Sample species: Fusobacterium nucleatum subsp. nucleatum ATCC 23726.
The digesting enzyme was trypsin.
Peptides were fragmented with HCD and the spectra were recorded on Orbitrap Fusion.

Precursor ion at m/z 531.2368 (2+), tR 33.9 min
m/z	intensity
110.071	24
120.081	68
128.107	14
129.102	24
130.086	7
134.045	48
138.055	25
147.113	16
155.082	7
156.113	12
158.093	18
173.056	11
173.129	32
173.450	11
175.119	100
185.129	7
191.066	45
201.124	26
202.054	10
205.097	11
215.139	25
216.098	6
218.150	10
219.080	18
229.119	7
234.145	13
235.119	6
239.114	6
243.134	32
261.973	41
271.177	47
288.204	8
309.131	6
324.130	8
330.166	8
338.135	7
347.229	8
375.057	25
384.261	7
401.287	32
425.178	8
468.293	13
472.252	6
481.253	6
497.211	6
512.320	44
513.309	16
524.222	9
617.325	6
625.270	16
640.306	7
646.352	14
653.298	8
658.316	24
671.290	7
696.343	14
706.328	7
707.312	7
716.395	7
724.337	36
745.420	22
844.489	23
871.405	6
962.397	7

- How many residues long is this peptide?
  The peptide is 11 residues long.

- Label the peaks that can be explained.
  y_1	134.045
y_2	191.066
y_3	338.135
y_10	962.397
b_2	201.124
b_7	653.298
b_8	724.337
b_9	871.405
y_2-H2O	173.056
b_8-H2O	706.328
b_8-NH3	707.312
a_2	173.129
a_8	696.343
internal SGA	216.098
internal GNH	309.131
immonium H	110.071
immonium F	120.081

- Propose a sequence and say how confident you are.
  1. VTGNHSGAFGD - 0.99

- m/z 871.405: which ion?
  Identity of m/z 871.405: b_9 - the first 9 residues (VTGNHSGAF), charge 1+.

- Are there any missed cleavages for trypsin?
  Count: 0.

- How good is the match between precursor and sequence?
  By calculation the m/z is 531.2360, which means an error of +1.6 ppm.